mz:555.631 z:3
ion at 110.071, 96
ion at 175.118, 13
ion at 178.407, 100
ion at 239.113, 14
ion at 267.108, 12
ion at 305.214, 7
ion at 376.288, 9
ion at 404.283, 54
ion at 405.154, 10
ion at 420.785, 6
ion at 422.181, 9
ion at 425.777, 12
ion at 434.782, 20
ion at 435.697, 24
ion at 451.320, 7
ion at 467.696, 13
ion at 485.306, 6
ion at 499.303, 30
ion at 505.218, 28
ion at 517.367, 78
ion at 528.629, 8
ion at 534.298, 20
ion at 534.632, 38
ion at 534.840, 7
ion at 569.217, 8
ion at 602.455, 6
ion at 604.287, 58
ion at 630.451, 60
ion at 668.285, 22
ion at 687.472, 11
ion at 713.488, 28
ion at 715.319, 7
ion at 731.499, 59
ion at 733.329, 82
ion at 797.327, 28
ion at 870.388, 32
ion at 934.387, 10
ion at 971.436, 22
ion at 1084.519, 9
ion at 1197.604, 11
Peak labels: 175.118 is y(1) +R, 422.181 is y(3) +C(+57.02)S, 569.217 is y(4) +M(+15.99), 668.285 is y(5) +V, 797.327 is y(6) +E, 934.387 is y(7) +H, 467.696 is y(7)++, 404.283 is b(1) +(+304.21)-V, 517.367 is b(2) +L, 630.451 is b(3) +L, 731.499 is b(4) +T, 434.782 is b(5)++ +H, 499.303 is b(6)++ +E, 405.154 is y(3)-NH3, 505.218 is y(4)-CH4SO, 604.287 is y(5)-CH4SO, 733.329 is y(6)-CH4SO, 870.388 is y(7)-CH4SO, 435.697 is y(7)-CH4SO++, 971.436 is y(8)-CH4SO, 1084.519 is y(9)-CH4SO, 1197.604 is y(10)-CH4SO, 713.488 is b(4)-H2O, 425.777 is b(5)-H2O++, 376.288 is a(1), 602.455 is a(3), 534.298 is precursor-CH4SO+++, 239.113 is internal-TH, 267.108 is internal-HE, 110.071 is immonium H, 305.214 is cleaved tag, 534.632 is precursor-CH4SO+++ isotope
Sequences that fit:
1. (+304.21)-VLLTHEVM(+15.99)C(+57.02)SR (99%)
Monoisotopic mass: 1663.8710 Da
Share of listed intensity explained: 86%
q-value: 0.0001
Source protein: Transcription factor COE2 (EBF2, Q9HAK2)
Location: 152-162

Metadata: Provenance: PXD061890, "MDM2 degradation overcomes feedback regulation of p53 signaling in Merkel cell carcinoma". Sampled organism(s): Homo sapiens. The study tests whether degrading MDM2 (KTX-049, KT-253) activates p53 more potently than inhibiting it (DS-3032) in Merkel cell carcinoma. In this dataset, virus-positive MCC cell lines MKL-1 and WaGa were treated in triplicate with DMSO, KTX-049 or DS-3032 for 1 or 24 h. Their proteomes were profiled by TMT multiplexing, with each run being one fraction of a cell-line plex. Peptides were generated by digestion with trypsin. Setup: Orbitrap Fusion Lumos, HCD.